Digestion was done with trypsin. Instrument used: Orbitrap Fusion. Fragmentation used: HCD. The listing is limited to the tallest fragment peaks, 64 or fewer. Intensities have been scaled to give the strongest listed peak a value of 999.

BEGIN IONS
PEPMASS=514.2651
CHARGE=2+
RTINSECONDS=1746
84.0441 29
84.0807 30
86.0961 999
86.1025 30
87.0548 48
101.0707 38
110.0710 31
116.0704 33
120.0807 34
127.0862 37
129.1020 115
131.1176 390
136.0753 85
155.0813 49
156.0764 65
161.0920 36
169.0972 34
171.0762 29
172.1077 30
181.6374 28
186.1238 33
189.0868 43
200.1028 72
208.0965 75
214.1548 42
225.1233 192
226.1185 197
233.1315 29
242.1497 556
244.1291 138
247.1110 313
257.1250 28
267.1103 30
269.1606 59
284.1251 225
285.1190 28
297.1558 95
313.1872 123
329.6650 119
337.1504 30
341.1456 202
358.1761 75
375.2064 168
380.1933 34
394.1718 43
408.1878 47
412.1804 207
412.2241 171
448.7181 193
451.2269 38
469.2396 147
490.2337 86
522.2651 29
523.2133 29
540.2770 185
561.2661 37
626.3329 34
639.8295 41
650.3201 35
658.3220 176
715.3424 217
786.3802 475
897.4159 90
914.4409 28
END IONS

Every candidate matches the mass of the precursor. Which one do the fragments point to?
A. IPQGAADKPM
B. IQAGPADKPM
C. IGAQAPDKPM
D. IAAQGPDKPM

Answer: B, IQAGPADKPM. Matched b and y ions by option: 5 for A, 12 for B, 8 for C and 4 for D.

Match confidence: 99%
Labelled peaks: 84.0441 is imm. Q-NH3; 84.0807 is imm. K-NH3; 86.0961 is imm. L/I; 101.0707 is imm. Q; 127.0862 is int(GP-CO); 155.0813 is int(GP); 169.0972 is int(PA); 172.1077 is int(QA-CO); 200.1028 is int(QA); 214.1548 is a2; 225.1233 is b2-NH3; 226.1185 is int(AGP); 242.1497 is b2; 244.1291 is int(DK); 247.1110 is y2; 257.1250 is int(QAG); 284.1251 is int(PAD); 297.1558 is int(AGPA); 313.1872 is b3; 329.6650 is y6++; 341.1456 is int(GPAD); 358.1761 is y7++; 375.2064 is y3; 448.7181 is y9-H2O++; 490.2337 is y4; 561.2661 is y5; 658.3220 is y6; 715.3424 is y7; 786.3802 is y8; 897.4159 is y9-NH3; 914.4409 is y9